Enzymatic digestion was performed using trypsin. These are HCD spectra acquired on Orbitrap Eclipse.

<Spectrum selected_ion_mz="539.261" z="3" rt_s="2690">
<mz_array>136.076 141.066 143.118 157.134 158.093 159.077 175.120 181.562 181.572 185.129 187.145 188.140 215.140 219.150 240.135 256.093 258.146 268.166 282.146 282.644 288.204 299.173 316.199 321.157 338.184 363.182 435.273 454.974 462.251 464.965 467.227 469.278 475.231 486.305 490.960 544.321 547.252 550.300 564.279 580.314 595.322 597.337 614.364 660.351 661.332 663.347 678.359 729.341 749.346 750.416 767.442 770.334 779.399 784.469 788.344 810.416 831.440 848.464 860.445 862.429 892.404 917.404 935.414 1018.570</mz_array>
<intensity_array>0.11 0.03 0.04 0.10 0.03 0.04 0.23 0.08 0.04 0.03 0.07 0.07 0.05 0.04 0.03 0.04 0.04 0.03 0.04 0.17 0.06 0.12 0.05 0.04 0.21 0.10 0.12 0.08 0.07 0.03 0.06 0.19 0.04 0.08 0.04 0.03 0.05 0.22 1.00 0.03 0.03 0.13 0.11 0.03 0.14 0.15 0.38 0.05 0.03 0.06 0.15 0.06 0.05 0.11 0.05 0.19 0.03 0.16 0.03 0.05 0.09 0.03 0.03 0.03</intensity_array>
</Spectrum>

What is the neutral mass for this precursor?
1614.761 Da, where the mass equals 3 times (m/z − 1.00728).

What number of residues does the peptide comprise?
It contains 14 residues.

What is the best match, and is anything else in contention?
GTDSSTSK[Acetyl]FVPEYR
Est. probability: 0.99

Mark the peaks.
136.08 (immonium Y) | 141.07 (b2-H2O) | 143.12 (immonium K(ac)) | 158.09 (y1-NH3) | 159.08 (b2) | 175.12 (y1) | 240.14 (SK[Acetyl]-H2O internal) | 256.09 (b3-H2O) | 258.15 (SK[Acetyl] internal) | 282.64 (y4 2+) | 321.16 (y2-NH3) | 338.18 (y2) | 467.23 (y3) | 547.25 (y4-NH3) | 564.28 (y4) | 663.35 (y5) | 788.34 (b8-H2O) | 810.42 (y6) | 935.41 (b9-H2O)

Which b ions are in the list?
b2.